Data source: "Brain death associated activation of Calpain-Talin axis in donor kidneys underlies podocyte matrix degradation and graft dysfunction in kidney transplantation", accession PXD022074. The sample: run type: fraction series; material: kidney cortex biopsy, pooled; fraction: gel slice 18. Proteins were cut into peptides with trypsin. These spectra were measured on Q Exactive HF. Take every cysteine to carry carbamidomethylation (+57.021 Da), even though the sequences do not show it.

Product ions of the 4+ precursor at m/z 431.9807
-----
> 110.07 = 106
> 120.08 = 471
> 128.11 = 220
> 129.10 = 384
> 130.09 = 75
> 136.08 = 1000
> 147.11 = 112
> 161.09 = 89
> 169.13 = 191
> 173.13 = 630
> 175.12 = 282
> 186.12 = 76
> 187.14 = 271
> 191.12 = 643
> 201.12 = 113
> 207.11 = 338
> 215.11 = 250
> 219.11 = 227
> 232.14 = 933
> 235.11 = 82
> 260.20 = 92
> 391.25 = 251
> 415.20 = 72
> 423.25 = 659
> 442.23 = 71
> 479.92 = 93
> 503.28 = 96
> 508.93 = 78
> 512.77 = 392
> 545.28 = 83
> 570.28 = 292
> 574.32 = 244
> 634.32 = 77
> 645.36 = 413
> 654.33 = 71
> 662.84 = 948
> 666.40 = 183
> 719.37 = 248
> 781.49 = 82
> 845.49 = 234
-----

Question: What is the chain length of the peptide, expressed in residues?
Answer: Length: 14 residues.

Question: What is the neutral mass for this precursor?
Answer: Applying (m/z − 1.00728) × 4 yields 1723.894 Da.

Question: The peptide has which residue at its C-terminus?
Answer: Arginine [R].

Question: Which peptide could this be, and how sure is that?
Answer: VTSLGKDWHRPCLR - 99%

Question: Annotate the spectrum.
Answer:
110.07	imm H
173.13	a2
175.12	y1
201.12	b2
442.23	y10+++
479.92	y11+++
508.93	y12+++
512.77	b9++
545.28	y4
570.28	y8++
634.32	y9++
654.33	y10-NH3++
662.84	y10++
719.37	y11++

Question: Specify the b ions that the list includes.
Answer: b2 and b9.